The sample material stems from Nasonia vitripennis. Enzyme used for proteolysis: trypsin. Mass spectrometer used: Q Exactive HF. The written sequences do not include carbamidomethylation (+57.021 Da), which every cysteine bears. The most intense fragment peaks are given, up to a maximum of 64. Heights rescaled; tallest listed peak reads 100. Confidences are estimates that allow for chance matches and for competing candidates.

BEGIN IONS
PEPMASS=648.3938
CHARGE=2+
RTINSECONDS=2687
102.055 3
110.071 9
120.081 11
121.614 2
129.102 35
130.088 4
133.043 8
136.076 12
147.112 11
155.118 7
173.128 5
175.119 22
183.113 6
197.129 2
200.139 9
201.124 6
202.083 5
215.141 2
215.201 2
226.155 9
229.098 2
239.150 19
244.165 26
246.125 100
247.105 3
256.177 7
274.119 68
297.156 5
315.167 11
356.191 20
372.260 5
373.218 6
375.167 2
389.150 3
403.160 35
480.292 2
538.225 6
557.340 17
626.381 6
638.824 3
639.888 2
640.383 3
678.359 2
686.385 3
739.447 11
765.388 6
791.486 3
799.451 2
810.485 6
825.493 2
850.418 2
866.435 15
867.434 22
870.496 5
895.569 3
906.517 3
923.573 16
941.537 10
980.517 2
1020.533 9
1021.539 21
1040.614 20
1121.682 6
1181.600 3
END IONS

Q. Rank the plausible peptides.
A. VRVAAIEALPTR [0.99]

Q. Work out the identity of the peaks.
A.
imm. E: 102.055
y1+: 175.119
b2-NH3+: 239.150
b2+: 256.177
y3-NH3+: 356.191
y3+: 373.218
b5-NH3+: 480.292
y5+: 557.340
p-NH3++: 639.888
y6+: 686.385
b7+: 739.447
b8+: 810.485
y8+: 870.496
a9+: 895.569
b9+: 923.573
y9+: 941.537
y10+: 1040.614
b11+: 1121.682
Probable co-eluting peptide: ISNITSGFNNVK (2+, m/z 647.34): y1+ 147.112, b2+ 201.124, b3+ 315.167, y6+ 678.359, y7+ 765.388, y8+ 866.435